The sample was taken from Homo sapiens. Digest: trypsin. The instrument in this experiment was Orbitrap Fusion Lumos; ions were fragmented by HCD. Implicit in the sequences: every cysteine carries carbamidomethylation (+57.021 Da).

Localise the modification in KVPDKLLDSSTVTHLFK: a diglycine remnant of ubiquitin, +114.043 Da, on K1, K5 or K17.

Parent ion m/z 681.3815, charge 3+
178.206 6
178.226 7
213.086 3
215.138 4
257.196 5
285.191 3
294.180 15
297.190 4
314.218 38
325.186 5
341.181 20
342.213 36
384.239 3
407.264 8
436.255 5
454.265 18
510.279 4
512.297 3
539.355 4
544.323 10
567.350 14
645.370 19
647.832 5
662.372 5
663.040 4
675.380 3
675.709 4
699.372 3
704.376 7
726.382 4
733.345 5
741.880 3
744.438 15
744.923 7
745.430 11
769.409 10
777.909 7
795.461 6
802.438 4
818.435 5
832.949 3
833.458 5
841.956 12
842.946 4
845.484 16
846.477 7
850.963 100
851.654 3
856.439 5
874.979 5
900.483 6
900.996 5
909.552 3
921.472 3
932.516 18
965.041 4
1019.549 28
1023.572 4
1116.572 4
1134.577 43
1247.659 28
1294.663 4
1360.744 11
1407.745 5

Placement on K1 fits b2 at 342.213, y13++ at 744.923 and y14++ at 802.438; placement on K5 does not. Ion evidence (b2 at 342.213, y9 at 1019.549 and y10 at 1134.577) fits K1, not K17. The site is K1, that is, K(gg)VPDKLLDSSTVTHLFK.

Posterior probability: 0.99
Fragment matches: 850.963 [y15++], 1134.577 [y10], 314.218 [a2], 342.213 [b2], 1019.549 [y9], 1247.659 [y11], 341.181 [int PDK], 645.370 [y5], 932.516 [y8], 454.265 [int PDKL], 845.484 [y7], 744.438 [y6], 294.180 [y2], 567.350 [int PDKLL], 841.956 [y15-H2O++], 1360.744 [y12], 745.430 [y13++ iso1], 544.323 [y4], 407.264 [y3], 744.923 [y13++], 325.186 [b2-NH3], 874.979 [b15++], 818.435 [b14++], 675.709 [prec-NH3+++], 1116.572 [y10-H2O], 802.438 [y14++], 510.279 [y9++], 1023.572 [b8], 512.297 [b8++], 675.380 [prec-H2O+++], 213.086 [int PD]